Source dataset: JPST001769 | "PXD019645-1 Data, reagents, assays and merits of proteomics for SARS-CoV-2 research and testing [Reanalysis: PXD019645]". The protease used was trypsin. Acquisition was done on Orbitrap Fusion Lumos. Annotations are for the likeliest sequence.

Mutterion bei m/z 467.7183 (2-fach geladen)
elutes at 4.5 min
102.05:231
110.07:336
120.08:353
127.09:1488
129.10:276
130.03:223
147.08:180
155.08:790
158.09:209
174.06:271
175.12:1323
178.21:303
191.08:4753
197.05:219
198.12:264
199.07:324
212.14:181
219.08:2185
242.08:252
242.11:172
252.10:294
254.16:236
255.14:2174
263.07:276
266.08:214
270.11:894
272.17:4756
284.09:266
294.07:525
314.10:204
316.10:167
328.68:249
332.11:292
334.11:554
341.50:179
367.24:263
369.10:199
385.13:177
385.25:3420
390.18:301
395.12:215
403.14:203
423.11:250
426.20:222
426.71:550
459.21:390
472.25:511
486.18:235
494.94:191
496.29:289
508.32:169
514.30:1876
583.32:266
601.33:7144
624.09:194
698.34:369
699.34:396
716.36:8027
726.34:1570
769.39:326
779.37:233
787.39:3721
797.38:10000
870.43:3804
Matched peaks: 102.05 -> imm E; 155.08 -> b2-CH4SO; 158.09 -> y1-NH3; 175.12 -> y1; 191.08 -> a2; 219.08 -> b2; 254.16 -> y2-H2O; 255.14 -> y2-NH3; 270.11 -> b3-CH4SO; 272.17 -> y2; 314.10 -> int. DSE-H2O; 316.10 -> b3-H2O; 332.11 -> int. DSE; 334.11 -> b3; 367.24 -> y3-H2O; 385.25 -> y3; 459.21 -> p-NH3²⁺; 486.18 -> b5-CH4SO; 514.30 -> y4; 583.32 -> y5-H2O; 601.33 -> y5; 698.34 -> y6-H2O; 699.34 -> y6-NH3; 716.36 -> y6; 769.39 -> y7-H2O; 787.39 -> y7
Putative peptide: M[+15.9949]ADSEIPR, 99%
Molecular formula: C37H63N11O15S; Calculated mass: 933.4226 Da; Error: -0.6 ppm; Observed mass: 933.422 Da; Order taken from the database: none